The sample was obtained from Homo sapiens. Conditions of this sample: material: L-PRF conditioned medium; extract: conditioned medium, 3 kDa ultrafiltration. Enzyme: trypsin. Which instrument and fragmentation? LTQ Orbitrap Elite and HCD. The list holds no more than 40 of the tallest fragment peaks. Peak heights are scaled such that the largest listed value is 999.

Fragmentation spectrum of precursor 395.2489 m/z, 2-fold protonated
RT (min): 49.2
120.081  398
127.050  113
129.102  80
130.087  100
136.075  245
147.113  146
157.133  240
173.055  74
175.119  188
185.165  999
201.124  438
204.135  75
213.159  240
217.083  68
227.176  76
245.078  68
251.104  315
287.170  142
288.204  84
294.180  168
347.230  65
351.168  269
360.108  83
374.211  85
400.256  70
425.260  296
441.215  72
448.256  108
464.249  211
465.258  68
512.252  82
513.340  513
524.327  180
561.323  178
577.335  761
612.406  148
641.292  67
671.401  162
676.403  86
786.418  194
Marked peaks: 147.113 (y1 +K); 204.135 (y2 +G); 351.168 (y3 +M[Oxidation]); 464.249 (y4 +L); 577.335 (y5 +L); 676.403 (y6 +V); 213.159 (b2 +LV); 129.102 (y1-H2O); 130.087 (y1-NH3); 287.170 (y3-CH4SO); 400.256 (y4-CH4SO); 513.340 (y5-CH4SO); 612.406 (y6-CH4SO); 185.165 (a2); 374.211 (internal-LLM[Oxidation])
Possible identities:
* LVLLM[Oxidation]GK | high
PTMs: oxidation on M5
Formula: C36H68N8O9S
Theoretical neutral mass: 788.4830 Da
Cleavages seen: 6 of 6
From protein: Profilin-1 (PFN1, P07737)
Cleavage: one end was not made by the enzyme